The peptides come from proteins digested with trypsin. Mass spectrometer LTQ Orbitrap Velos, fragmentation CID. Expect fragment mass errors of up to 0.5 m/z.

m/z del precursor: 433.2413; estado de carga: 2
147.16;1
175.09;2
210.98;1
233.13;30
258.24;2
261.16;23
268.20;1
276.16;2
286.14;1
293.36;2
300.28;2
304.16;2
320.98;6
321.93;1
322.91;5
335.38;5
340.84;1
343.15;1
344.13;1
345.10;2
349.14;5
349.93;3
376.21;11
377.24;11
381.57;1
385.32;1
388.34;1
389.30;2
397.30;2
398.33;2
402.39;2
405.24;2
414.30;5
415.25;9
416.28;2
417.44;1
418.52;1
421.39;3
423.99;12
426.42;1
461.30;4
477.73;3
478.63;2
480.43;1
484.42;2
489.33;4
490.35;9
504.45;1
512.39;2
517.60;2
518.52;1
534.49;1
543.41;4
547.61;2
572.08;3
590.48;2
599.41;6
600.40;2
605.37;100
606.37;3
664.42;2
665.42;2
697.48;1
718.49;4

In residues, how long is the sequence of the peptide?
Its length is 7 residues.

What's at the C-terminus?
R = arginine.

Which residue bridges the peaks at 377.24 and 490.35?
The gap amounts to 113.11; the matching residue is leucine or isoleucine (L/I) at residue mass 113.08.

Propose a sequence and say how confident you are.
FLDITTR 0.99

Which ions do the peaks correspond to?
233.13 → a2
258.24 → y2-H2O
261.16 → b2
276.16 → y2
376.21 → b3
377.24 → y3
423.99 → p-H2O^2+
461.30 → a4
489.33 → b4
490.35 → y4
590.48 → b5
605.37 → y5
606.37 → y5 isotope
718.49 → y6

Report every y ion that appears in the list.
y2, y3, y4, y5 and y6.